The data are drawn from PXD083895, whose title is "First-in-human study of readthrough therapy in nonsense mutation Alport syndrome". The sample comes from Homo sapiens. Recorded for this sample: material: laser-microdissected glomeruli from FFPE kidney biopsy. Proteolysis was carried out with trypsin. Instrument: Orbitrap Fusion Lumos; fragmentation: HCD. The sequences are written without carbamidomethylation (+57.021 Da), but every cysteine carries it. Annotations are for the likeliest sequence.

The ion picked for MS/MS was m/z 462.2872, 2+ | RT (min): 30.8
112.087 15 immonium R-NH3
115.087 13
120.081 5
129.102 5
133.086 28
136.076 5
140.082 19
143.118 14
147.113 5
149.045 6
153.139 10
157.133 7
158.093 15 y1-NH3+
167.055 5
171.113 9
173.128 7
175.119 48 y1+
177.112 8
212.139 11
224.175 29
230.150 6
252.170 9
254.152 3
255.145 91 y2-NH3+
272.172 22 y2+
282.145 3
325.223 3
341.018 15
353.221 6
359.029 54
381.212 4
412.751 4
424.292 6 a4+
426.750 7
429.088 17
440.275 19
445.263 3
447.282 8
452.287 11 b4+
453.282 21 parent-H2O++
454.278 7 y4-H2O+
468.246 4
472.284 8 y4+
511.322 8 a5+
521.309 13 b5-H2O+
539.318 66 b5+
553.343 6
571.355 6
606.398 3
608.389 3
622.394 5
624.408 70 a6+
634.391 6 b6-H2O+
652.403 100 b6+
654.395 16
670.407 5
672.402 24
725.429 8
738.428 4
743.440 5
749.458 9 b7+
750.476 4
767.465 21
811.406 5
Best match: QPLISLPR
Certainty: 0.75
Competing matches: something else, probability 0.25
Precursor neutral mass: 922.560 Da